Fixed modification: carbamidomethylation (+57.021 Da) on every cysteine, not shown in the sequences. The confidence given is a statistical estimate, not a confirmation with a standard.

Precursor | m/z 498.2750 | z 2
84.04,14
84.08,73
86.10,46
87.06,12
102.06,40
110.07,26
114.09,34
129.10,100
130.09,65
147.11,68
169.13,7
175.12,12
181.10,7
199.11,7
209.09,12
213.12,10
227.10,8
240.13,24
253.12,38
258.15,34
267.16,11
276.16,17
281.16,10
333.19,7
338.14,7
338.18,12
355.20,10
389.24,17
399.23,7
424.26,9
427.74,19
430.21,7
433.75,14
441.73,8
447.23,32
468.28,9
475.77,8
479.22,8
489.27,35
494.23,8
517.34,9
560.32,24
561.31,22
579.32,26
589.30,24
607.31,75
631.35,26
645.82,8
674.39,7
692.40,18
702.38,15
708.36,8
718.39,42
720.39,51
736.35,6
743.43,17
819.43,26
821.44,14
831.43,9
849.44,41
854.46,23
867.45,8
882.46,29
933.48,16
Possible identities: {"KYLN[Deamidated]SLEK": 0.99}
Formula: C45H74N10O15; Bonds covered: 4 of 7; Measured neutral mass: 994.535 Da
Interpreted peaks: 147.11: y1, 276.16: y2, 389.24: y3, 867.45: y7, 607.31: b5, 720.39: b6, 849.44: b7, 129.10: y1-H2O, 130.09: y1-NH3, 258.15: y2-H2O, 589.30: b5-H2O, 702.38: b6-H2O, 831.43: b7-H2O, 579.32: a5, 692.40: a6, 821.44: a7, 489.27: prec-H2O++, 479.22: internal YLN[Deamidated]S, 84.04: imm. E-H2O, 84.08: imm. K-NH3, 86.10: imm. L/I, 102.06: imm. E

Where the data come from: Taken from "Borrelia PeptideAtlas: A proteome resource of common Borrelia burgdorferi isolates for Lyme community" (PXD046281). This sample is of Borreliella burgdorferi origin. Experimental condition: run type: fraction series; strain: B31-5A4; extract: total proteome, high pH reversed-phase fractionation; fraction: fraction 6.